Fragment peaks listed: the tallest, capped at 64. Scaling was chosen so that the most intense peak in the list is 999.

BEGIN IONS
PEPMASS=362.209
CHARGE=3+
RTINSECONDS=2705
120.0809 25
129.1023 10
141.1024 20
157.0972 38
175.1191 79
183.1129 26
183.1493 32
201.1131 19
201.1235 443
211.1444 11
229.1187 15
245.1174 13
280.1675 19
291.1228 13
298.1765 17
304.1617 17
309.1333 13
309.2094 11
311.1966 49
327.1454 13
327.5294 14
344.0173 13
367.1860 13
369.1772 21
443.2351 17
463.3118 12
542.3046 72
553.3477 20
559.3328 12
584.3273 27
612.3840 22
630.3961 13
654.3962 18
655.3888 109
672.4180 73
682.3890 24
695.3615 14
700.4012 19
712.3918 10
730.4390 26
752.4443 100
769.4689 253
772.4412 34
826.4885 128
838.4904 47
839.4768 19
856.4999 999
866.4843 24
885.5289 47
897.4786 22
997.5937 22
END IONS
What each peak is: {"y1+": 175.1191, "b2-H2O+": 183.1129, "int(PL-CO)": 183.1493, "b2+": 201.1235, "int(PL)": 211.1444, "int(LD)": 229.1187, "y4++": 280.1675, "y4-NH3+": 542.3046, "y4+": 559.3328, "a6+": 654.3962, "y5-NH3+": 655.3888, "y5+": 672.4180, "b6+": 682.3890, "y6-NH3+": 752.4443, "y6+": 769.4689, "y7-H2O+": 866.4843}
First choice: SLDPLREVR - almost certain, 99%
PTMs: none | Chemical formula: C46H81N15O15 | Explained intensity: 42% | Protein: Sodium/potassium/calcium exchanger 1 (SLC24A1, O60721) | Protein positions: 678-686 | Observed mass: 1083.605 Da | Order not shown by the fragments: S1-L2, E7-V8

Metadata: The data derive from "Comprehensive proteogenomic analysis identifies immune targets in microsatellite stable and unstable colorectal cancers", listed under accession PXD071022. Biological source: Homo sapiens. Conditions of this sample: material: primary tumor tissue (colon); clinical group: colorectal adenocarcinoma; extract: HLA class I peptides (W6/32 immunoprecipitation). Was there a digestion step? No, the peptides were measured without protease treatment. Acquisition was done on Orbitrap Ascend.